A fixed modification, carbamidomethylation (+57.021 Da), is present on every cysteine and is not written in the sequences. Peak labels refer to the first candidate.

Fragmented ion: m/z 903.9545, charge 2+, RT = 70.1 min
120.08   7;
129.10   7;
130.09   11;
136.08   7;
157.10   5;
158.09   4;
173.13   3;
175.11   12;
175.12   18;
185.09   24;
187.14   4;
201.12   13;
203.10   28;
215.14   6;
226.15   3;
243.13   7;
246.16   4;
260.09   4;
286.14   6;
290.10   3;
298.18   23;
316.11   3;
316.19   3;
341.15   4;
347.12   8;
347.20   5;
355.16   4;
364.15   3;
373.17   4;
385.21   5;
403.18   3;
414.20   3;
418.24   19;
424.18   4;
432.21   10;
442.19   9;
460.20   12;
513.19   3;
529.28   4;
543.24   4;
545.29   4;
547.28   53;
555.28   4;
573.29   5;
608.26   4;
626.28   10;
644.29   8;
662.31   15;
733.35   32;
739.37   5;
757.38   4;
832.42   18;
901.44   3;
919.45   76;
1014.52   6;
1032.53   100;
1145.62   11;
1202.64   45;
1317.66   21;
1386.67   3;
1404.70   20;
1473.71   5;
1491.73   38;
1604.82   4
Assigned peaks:
y1+	175.12
y2+	246.16
y3+	347.20
y4+	418.24
y5+	547.28
y7+	733.35
y8+	832.42
y9+	919.45
y10+	1032.53
y12+	1202.64
y13+	1317.66
y14+	1404.70
y15+	1491.73
y16+	1604.82
b2+	203.10
b3+	316.19
y1-NH3+	158.09
y5-H2O+	529.28
y9-H2O+	901.44
y10-H2O+	1014.52
y15-H2O+	1473.71
b2-H2O+	185.09
b3-H2O+	298.18
b4-H2O+	385.21
b7-H2O+	644.29
b8-H2O+	757.38
a2+	175.11
internal-IS-CO	173.13
internal-TI-CO	187.14
internal-IS	201.12
internal-TI	215.14
internal-SDG	260.09
internal-DGI	286.14
internal-SSD	290.10
internal-ADE	316.11
internal-SSDG	347.12
internal-SDGI	373.17
internal-ISSD	403.18
Proposed peptide: TTISSDGIISVADEATAR, 0.99
Modified residues: none
Chemical formula: C74H127N21O31
Protein: Flagellar M-ring protein FliF (fliF, Q73NE0)
Position in protein: 78-95
Species: Treponema denticola
Neutral mass: 1805.894 Da
Stretches of unproven order: G7-I8, A12-D13

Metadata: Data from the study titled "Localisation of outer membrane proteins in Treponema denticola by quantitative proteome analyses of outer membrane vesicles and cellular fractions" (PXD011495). The biological material was derived from Treponema denticola ATCC 35405. Recorded for this sample: strain: ATCC 35405. The sample was digested using trypsin. Acquisition was done on Q Exactive.